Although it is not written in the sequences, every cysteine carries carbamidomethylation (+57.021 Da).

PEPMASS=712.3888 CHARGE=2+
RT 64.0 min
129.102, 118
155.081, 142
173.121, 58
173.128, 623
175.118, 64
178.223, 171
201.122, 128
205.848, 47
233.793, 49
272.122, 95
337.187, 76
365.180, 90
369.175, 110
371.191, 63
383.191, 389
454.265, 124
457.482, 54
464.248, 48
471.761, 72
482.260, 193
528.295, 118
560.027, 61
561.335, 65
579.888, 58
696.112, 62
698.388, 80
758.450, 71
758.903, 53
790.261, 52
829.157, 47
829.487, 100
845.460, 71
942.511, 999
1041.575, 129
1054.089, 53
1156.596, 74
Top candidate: PGIDVPFHSSVLR
How sure: very strong
Molecular formula: C65H102N18O18
Share of listed intensity explained: 53%
Backbone bonds with an ion: 8 of 12
Source protein: Fatty acid synthase (MSMEI_4637, I7GCU8)
Position in protein: 1575-1587
Taxon: Mycolicibacterium smegmatis
Neutral mass: 1422.763 Da
Peptide ends: one end was not made by the enzyme
Residues whose order the peaks leave open: P1-G2, S9-L12
Peaks accounted for: b2 at 155.081, y1 at 175.118, b4-18 at 365.180, b4 at 383.191, a5 at 454.265, b5-18 at 464.248, y8^2 at 471.761, b5 at 482.260, y5 at 561.335, y6 at 698.388, y7 at 845.460, y8 at 942.511, y9 at 1041.575, y10 at 1156.596

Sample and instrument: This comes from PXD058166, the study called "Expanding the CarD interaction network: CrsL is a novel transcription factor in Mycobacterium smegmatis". Sample origin: Mycolicibacterium smegmatis. Sample conditions: material: cells; genotype: CarD-FLAG; treatment: anhydrotetracycline induction; dose: 1 ng/mL anhydrotetracycline; time: exponential phase (6 h); medium: Middlebrook 7H9 with 0.2% glycerol and 0.05% Tween 80; extract: anti-FLAG immunoprecipitation eluate. The sample was digested using trypsin. MS2 spectra: HCD, acquired on Orbitrap Fusion Lumos.